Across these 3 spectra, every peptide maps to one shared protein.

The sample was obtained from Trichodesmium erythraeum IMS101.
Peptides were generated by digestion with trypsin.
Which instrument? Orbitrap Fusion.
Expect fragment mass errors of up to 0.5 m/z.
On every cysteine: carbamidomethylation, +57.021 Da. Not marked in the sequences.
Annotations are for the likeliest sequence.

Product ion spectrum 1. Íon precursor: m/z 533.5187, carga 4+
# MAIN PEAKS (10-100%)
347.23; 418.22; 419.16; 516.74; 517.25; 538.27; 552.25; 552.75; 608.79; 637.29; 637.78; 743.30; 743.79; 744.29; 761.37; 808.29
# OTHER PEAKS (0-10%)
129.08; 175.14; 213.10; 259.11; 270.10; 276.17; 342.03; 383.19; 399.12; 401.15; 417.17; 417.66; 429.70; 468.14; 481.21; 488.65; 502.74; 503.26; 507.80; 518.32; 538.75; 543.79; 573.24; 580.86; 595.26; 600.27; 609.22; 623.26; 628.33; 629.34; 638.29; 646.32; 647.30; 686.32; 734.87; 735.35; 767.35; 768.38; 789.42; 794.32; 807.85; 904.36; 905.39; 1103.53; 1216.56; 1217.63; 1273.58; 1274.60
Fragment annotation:
ion	m/z
y_4	418.22
b_11²⁺	552.25
y_5	517.25
y_3	347.23
b_13²⁺	637.29
b_15²⁺	743.79
b_10²⁺	516.74
b_16²⁺	808.29
y_4 isotope	419.16
y_7	761.37
b_12²⁺	608.79
y_1	175.14
b_8	904.36
b_9²⁺	481.21
y_6	646.32
y_2-NH3 or y_5²⁺	259.11
y_6-NH3	629.34
y_5 isotope	518.32
y_8²⁺	429.70
y_2	276.17
b_4-NH3	399.12
b_13	1273.58
b_7	767.35
b_10-H2O²⁺	507.80
y_6 isotope	647.30
b_12	1216.56
b_8 isotope	905.39
b_11	1103.53
y_4-NH3	401.15
Top hit: KADTHDVHGAALGPDEVAATR, probability 0.99

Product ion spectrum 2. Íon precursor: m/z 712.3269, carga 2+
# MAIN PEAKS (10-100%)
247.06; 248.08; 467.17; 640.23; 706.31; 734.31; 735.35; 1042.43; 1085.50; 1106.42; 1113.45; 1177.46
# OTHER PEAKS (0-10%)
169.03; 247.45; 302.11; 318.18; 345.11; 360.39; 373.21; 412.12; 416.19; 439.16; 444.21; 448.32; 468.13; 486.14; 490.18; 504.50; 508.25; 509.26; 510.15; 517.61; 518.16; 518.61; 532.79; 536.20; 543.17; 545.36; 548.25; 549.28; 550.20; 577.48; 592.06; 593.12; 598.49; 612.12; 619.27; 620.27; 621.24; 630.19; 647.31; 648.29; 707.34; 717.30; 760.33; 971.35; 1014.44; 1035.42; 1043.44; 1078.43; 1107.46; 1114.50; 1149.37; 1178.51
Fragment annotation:
ion	m/z
y_2	247.06
b_8	734.31
a_8	706.31
b_13	1177.46
b_8 isotope	735.35
b_12	1106.42
b_5	467.17
a_5	439.16
y_3	318.18
b_13 isotope	1178.51
b_2-NH3	169.03
b_8-NH3	717.30
b_7	621.24
a_12	1078.43
b_12 isotope	1107.46
b_5 isotope	468.13
a_4	302.11
a_6	536.20
b_11	1035.42
Top hit: ANSGHPGLPM[Oxidation]GAAPM, probability 0.99

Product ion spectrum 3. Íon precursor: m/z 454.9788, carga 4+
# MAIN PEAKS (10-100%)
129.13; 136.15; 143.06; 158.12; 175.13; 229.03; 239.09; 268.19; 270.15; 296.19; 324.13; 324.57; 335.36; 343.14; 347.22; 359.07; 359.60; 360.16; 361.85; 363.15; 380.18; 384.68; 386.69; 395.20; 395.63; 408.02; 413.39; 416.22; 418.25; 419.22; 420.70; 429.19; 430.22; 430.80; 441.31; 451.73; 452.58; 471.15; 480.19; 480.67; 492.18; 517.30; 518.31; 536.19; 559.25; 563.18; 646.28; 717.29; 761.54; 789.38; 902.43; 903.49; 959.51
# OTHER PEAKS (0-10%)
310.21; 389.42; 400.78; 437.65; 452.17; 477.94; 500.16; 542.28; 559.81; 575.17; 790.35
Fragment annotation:
ion	m/z
y_4	418.25
y_4 isotope	419.22
b_7²⁺	359.60
b_8	789.38
b_8²⁺	395.20
y_3	347.22
b_10²⁺	480.19
b_9	902.43
y_5	517.30
y_1	175.13
b_2	239.09
y_6	646.28
b_9²⁺	451.73
y_1-NH3	158.12
b_10	959.51
b_9 isotope	903.49
b_8 isotope	790.35
Top hit: THDVHGAALGPDEVAATR, probability 0.99

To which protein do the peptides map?
Transketolase (Tery_0450, Q119B5).

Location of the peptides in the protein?
ANSGHPGLPMGAAPM (27-41), KADTHDVHGAALGPDEVAATR (261-281), THDVHGAALGPDEVAATR (264-281).

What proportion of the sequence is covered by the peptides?
Out of 672 residues, 36; that is 5%.